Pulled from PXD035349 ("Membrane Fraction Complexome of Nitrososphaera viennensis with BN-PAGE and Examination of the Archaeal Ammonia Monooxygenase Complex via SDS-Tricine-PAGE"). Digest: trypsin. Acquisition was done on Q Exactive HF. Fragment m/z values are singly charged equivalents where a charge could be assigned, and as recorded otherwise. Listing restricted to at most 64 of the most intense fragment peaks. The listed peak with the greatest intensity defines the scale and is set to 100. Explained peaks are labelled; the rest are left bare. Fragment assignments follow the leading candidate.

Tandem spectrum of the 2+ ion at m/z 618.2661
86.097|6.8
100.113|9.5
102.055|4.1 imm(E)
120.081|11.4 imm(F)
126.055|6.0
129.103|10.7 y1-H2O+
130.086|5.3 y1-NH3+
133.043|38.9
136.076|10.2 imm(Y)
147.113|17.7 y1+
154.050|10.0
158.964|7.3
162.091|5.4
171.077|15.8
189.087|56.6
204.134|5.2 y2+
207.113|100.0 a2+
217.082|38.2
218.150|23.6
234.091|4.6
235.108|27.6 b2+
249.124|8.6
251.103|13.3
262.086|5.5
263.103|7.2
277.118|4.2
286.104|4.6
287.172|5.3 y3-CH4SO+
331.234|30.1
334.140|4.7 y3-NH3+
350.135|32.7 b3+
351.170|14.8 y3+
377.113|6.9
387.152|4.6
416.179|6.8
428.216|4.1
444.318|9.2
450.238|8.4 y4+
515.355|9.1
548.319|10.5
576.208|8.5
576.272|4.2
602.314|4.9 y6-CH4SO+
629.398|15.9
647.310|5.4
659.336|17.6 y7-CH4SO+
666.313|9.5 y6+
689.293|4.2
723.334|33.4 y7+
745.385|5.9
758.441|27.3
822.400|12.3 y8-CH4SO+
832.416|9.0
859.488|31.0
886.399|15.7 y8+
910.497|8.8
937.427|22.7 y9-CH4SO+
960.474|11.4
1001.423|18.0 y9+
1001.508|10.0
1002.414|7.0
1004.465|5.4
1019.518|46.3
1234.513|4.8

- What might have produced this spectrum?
  SFDYGSEVM(ox)GK
Assignment confidence: confident, 99%

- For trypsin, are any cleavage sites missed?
  No missed cleavages.

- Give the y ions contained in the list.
  y1, y2, y3, y4, y6, y7, y8 and y9.